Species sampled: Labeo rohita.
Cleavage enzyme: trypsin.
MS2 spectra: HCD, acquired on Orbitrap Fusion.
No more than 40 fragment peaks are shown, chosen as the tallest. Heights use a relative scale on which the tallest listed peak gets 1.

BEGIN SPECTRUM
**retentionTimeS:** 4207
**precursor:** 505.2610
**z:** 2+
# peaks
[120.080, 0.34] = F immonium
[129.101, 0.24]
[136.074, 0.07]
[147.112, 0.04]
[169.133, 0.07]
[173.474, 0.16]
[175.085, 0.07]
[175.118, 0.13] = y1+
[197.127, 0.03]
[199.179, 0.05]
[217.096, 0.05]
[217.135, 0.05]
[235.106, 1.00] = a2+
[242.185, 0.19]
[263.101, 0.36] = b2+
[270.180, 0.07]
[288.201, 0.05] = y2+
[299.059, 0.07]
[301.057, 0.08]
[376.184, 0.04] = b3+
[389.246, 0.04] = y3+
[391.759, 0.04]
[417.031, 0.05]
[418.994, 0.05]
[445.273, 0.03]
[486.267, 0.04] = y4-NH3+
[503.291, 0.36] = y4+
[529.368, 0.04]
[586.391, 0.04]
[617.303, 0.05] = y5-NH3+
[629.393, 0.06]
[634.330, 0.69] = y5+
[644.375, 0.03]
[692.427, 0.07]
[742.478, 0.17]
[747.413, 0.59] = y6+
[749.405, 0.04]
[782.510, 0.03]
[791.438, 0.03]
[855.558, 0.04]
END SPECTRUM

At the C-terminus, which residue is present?
Arginine, i.e. R.

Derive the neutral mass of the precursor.
From (m/z − 1.00728) × 2 we get 1008.507 Da.

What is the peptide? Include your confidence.
#1 DFLMNTIR: high

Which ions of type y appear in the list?
y1, y2, y3, y4, y5 and y6.

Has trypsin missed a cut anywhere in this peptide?
Missed sites: 0.

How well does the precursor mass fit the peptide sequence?
Computed m/z 505.2604, giving +1.2 ppm error.